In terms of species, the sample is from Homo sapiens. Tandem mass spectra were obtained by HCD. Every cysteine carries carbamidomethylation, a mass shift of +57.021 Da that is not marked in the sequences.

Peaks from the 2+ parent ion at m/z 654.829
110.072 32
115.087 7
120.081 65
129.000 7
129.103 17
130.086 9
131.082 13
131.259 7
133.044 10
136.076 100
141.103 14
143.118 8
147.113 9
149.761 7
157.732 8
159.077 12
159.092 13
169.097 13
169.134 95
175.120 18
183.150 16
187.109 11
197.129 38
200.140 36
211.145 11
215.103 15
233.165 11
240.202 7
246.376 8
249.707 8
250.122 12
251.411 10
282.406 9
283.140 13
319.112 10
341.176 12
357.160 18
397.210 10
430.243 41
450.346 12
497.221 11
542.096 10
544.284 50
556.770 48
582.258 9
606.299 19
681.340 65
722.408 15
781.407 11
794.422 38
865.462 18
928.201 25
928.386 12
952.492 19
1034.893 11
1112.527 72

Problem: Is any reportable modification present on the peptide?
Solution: No, nothing to report.

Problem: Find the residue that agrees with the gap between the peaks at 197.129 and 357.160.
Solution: The two peaks differ by 160.031; this matches cysteine (C) with carbamidomethylation, residue mass 160.031.

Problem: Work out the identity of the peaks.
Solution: 175.12: y(1) | 430.24: y(4) | 544.28: y(5) | 681.34: y(6) | 341.18: y(6)^2 | 794.42: y(7) | 865.46: y(8) | 952.49: y(9) | 1112.53: y(10) | 556.77: y(10)^2 | 606.30: y(11)^2 | 197.13: b(2) | 357.16: b(3) | 497.22: b(5)-H2O | 169.13: a(2) | 131.08: internal SA-CO | 159.08: internal SA | 110.07: H immonium | 133.04: C(cam) immonium

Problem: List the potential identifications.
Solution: PVCSAIHNPTGR
Est. probability: 0.99

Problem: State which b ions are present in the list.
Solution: b2 and b3.

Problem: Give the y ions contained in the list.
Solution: y1, y4, y5, y6, y7, y8, y9, y10 and y11.